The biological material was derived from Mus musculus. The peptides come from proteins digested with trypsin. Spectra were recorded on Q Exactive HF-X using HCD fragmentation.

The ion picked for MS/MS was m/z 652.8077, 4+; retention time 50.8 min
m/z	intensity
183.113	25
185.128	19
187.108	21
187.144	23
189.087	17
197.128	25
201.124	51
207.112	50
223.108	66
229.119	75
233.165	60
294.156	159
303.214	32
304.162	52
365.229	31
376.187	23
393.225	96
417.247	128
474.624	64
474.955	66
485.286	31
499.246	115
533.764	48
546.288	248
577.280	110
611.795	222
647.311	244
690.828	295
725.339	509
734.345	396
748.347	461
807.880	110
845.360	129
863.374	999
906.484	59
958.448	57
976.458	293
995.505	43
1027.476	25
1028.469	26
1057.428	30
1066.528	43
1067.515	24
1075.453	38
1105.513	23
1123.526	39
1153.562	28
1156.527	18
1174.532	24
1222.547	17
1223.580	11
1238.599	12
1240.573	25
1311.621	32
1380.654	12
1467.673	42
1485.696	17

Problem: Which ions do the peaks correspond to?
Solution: internal VT-H2O (183.113) | internal VT (201.124) | internal LD (229.119) | b3 (294.156) | y2 (304.162) | a4 (365.229) | internal FLD (376.187) | b4 (393.225) | y3 (417.247) | b10++ (533.764) | y4 (546.288) | b11++ (577.280) | b12-H2O++ (611.795) | b13-H2O++ (647.311) | b14-H2O++ (690.828) | b15-H2O++ (734.345) | y6 (748.347) | b16-H2O++ (807.880) | y7-H2O (845.360) | y7 (863.374) | y8-H2O (958.448) | y8 (976.458) | b10 (1066.528) | y9-H2O (1105.513) | y9 (1123.526) | b11 (1153.562) | b13 (1311.621) | b14-H2O (1380.654) | b15-H2O (1467.673) | b15 (1485.696)

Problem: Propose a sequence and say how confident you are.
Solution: VGHVTERTDASSASSFLDSDELER (prob. 99%)

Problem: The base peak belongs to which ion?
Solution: m/z 863.374 is labelled y7, which refers to the last 7 residues (DSDELER), charge 1+.

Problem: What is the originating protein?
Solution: RNA-binding protein 39 (Rbm39, Q8VH51), residues 323 to 346.